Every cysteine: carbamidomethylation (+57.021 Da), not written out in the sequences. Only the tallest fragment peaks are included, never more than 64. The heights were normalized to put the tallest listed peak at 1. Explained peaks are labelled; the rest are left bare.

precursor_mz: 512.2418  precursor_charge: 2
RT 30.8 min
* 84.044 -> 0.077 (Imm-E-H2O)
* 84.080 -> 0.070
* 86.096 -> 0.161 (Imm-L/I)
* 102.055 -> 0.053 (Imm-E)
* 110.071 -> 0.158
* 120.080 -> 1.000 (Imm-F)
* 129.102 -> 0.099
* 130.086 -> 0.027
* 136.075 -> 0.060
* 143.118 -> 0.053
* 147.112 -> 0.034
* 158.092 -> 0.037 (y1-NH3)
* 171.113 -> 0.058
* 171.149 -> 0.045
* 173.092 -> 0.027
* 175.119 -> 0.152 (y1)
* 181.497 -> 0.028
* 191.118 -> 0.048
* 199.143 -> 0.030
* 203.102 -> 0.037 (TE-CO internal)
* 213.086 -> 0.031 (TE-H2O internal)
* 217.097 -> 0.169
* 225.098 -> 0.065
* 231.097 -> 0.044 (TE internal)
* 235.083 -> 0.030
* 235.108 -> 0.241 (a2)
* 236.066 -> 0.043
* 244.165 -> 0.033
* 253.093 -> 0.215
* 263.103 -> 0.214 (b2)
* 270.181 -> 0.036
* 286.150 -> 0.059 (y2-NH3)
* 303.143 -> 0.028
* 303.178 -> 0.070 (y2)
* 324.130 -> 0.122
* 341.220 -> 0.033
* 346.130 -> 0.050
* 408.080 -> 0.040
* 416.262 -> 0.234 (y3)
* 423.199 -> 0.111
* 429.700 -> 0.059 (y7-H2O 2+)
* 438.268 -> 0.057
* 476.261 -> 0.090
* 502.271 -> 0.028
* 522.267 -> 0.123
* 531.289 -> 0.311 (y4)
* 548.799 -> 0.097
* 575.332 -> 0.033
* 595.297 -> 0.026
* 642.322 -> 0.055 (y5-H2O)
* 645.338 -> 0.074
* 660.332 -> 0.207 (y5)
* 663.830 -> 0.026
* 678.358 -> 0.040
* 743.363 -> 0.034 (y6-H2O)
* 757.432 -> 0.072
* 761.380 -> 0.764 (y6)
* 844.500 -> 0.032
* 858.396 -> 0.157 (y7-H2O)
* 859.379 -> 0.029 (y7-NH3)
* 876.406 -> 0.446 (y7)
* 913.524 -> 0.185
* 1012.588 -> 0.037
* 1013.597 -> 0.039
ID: FDTEDIQR [high]
Mods: none; Elemental formula: C43H66N12O17; Intensity explained: 63%; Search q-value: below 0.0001; Neutral mass: 1022.469 Da; Stretches of unproven order: none

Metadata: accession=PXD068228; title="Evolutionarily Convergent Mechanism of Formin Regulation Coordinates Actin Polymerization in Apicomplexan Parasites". Sample origin: Toxoplasma gondii ME49. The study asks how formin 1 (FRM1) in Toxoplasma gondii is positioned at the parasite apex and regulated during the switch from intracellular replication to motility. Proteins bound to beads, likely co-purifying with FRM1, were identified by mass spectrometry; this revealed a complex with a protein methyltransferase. Bead-bound proteins boiled in reducing buffer, partly separated on 12% Bis-Tris gel, Coomassie-stained, excised, reduced, alkylated, trypsin-digested in gel; 2 h C18 nanoLC on Orbitrap Eclipse, data-dependent HCD MS2. Conditions of this sample: strain: ME49; extract: in-gel tryptic digest. Cleavage enzyme: trypsin. The instrument used was Orbitrap Eclipse.